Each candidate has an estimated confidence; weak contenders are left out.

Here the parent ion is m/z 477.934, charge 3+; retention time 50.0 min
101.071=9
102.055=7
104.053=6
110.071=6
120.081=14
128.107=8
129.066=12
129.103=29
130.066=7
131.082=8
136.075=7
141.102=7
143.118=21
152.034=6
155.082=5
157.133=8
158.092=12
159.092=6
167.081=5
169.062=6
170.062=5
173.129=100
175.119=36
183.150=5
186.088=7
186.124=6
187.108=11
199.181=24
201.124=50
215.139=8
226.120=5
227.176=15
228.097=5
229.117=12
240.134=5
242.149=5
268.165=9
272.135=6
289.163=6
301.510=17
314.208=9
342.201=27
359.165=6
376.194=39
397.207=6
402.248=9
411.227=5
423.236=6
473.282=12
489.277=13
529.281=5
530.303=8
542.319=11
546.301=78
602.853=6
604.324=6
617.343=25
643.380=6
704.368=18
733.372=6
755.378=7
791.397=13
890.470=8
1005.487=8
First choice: SILLDVSSAGLSNR, 0.99
Mods: none
Formula: C60H106N18O22
Monoisotopic mass: 1430.7729 Da
Intensity explained: 64%
Bond coverage: 12 of 13
Protein match: Thymidylate kinase (tmk, A0ABY6IA16)
Protein positions: 569-582
Species: Streptomyces peucetius
Measured neutral mass: 1430.780 Da
Residues the ladder does not order: S1-I2
Fragment matches: 173.129 (a2), 546.301 (y5), 201.124 (b2), 376.194 (y3), 175.119 (y1), 342.201 (LLD internal), 617.343 (y6), 199.181 (IL-CO internal), 704.368 (y7), 227.176 (IL internal), 791.397 (y8), 489.277 (y4), 129.066 (AG internal), 229.117 (LD internal), 158.092 (y1-NH3), 542.319 (b5), 187.108 (VS internal), 314.208 (b3), 101.071 (AG-CO internal), 1005.487 (y10), 890.470 (y9), 359.165 (y3-NH3), 272.135 (y2-NH3), 289.163 (y2), 242.149 (AGL internal), 411.227 (y12³⁺)

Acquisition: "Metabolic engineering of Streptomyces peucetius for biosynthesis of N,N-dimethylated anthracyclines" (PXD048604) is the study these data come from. The sample analysed here came from Streptomyces peucetius subsp. caesius. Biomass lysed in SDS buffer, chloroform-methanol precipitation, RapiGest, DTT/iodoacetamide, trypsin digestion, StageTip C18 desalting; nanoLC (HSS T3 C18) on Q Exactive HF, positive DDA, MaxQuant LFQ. The sample was digested using trypsin. Run on Q Exactive HF, fragmented with HCD.